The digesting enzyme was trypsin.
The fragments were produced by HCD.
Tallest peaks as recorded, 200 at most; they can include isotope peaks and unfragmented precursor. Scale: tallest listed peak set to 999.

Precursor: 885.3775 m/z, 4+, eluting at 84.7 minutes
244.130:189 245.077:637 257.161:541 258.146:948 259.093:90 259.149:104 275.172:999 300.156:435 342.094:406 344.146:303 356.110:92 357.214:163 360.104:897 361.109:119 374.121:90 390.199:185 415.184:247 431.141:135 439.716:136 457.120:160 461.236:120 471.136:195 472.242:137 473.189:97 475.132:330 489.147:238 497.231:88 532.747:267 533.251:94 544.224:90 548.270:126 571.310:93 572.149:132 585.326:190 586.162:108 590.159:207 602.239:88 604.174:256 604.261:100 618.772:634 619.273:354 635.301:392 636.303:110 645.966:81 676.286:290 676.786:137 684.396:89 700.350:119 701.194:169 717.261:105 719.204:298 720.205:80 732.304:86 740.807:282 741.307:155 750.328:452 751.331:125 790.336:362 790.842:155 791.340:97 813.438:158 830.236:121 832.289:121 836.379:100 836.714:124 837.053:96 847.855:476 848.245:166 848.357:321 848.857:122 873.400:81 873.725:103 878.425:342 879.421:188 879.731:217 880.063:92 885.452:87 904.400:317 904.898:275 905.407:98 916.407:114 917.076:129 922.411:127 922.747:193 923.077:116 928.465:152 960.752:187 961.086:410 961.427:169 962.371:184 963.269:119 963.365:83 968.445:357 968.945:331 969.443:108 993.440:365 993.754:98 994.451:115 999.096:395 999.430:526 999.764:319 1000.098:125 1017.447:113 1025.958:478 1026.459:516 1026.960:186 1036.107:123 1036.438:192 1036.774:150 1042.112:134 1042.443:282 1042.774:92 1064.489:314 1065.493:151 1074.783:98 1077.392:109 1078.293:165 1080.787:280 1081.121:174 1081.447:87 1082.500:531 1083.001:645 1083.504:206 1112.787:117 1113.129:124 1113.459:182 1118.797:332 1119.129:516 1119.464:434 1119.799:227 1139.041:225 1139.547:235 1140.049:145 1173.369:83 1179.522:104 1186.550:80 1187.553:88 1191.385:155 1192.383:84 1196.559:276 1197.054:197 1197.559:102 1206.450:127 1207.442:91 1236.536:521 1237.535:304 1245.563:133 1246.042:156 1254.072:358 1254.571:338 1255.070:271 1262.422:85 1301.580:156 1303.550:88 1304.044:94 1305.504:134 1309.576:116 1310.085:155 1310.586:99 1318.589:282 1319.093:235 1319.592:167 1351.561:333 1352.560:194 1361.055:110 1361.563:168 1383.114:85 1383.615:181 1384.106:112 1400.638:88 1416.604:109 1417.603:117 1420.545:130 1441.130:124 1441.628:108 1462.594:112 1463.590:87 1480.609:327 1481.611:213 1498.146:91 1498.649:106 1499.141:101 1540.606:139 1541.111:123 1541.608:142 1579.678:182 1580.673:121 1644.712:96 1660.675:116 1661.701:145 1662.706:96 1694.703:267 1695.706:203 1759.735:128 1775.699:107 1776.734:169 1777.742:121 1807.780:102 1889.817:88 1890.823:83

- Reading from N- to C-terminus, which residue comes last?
  Residue: lysine (K).

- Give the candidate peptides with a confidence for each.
  ALDDEDDEEDDIIDKIDVEDGDADKDSSADQK
Probability: 99%

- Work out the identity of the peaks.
  internal-DK at 244.13, internal-DE at 245.08, y2-H2O at 257.16, y2-NH3 at 258.15, internal-EE at 259.09, y2-NH3 13C at 259.15, y2 at 275.17, b3 at 300.16, internal-DDE-H2O at 342.09, internal-LDD at 344.15, internal-DEE-H2O at 356.11, internal-IDK at 357.21, internal-DDE at 360.10, internal-DDE 13C at 361.11, internal-DEE at 374.12, y3 at 390.20, b4 at 415.18, y8(2+) at 439.72, y4 at 461.24, internal-DKID at 472.24, internal-LDDE at 473.19, internal-DDED at 475.13, internal-EDDE at 489.15, y9(2+) at 497.23, y10(2+) at 532.75, y10(2+) 13C at 533.25, b5 at 544.22, y5 at 548.27, y12(2+) at 618.77, y12(2+) 13C at 619.27, y6 at 635.30, y6 13C at 636.30, y18(3+) at 645.97, y13(2+) at 676.29, y13(2+) 13C at 676.79, y14(2+) at 740.81, y14(2+) 13C at 741.31, y7 at 750.33, y7 13C at 751.33, y15(2+) at 790.34, y15(2+) 13C at 790.84, y15(2+) 13C2 at 791.34, y23(3+) at 836.38, y23(3+) 13C at 836.71, y23(3+) 13C2 at 837.05, y16(2+) at 847.86, y16(2+) 13C at 848.36, y16(2+) 13C2 at 848.86, y8 at 878.43, y8 13C at 879.42, y17(2+) at 904.40, y17(2+) 13C at 904.90, y17(2+) 13C2 at 905.41, y25(3+) at 922.41, y25(3+) 13C at 922.75, y25(3+) 13C2 at 923.08, y26(3+) at 960.75, y26(3+) 13C at 961.09, y26(3+) 13C2 at 961.43, y18(2+) at 968.45, y18(2+) 13C at 968.95, y18(2+) 13C2 at 969.44, y27(3+) at 999.10, y27(3+) 13C at 999.43, y27(3+) 13C2 at 999.76, y27(3+) 13C3 at 1000.10, y19-NH3(2+) at 1017.45, y19(2+) at 1025.96, y19(2+) 13C at 1026.46, y19(2+) 13C2 at 1026.96, y28(3+) at 1042.11, y28(3+) 13C at 1042.44, y28(3+) 13C2 at 1042.77, y10 at 1064.49, y10 13C at 1065.49, y20(2+) at 1082.50, y20(2+) 13C at 1083.00, y20(2+) 13C2 at 1083.50, y30(3+) at 1118.80, y30(3+) 13C at 1119.13, y30(3+) 13C2 at 1119.46, y30(3+) 13C3 at 1119.80, y21(2+) at 1139.04, y21(2+) 13C at 1139.55, y21(2+) 13C2 at 1140.05, y11 at 1179.52, y22-H2O(2+) at 1187.55, y22(2+) at 1196.56, y22(2+) 13C at 1197.05, y22(2+) 13C2 at 1197.56, y12 at 1236.54, y12 13C at 1237.54, y23-NH3(2+) at 1245.56, y23(2+) at 1254.07, y23(2+) 13C at 1254.57, y23(2+) 13C2 at 1255.07, b11 at 1262.42, y24-H2O(2+) at 1309.58, y24-H2O(2+) 13C at 1310.09, y24-H2O(2+) 13C2 at 1310.59, y24(2+) at 1318.59, y24(2+) 13C at 1319.09, y24(2+) 13C2 at 1319.59, y13 at 1351.56, y13 13C at 1352.56, y25(2+) at 1383.11, y25(2+) 13C at 1383.62, y25(2+) 13C2 at 1384.11, y14-H2O at 1462.59, y14-H2O 13C at 1463.59, y14 at 1480.61, y14 13C at 1481.61, y27(2+) at 1498.15, y27(2+) 13C at 1498.65, y27(2+) 13C2 at 1499.14, y15 at 1579.68, y15 13C at 1580.67, y16 at 1694.70, y16 13C at 1695.71, y17 at 1807.78

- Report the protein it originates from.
  Heterogeneous nuclear ribonucleoprotein U (hnrnpub, Q5RHQ7), residues 127 to 158.

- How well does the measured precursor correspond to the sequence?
  The calculated value is m/z 885.3763, and the resulting error is +1.3 ppm.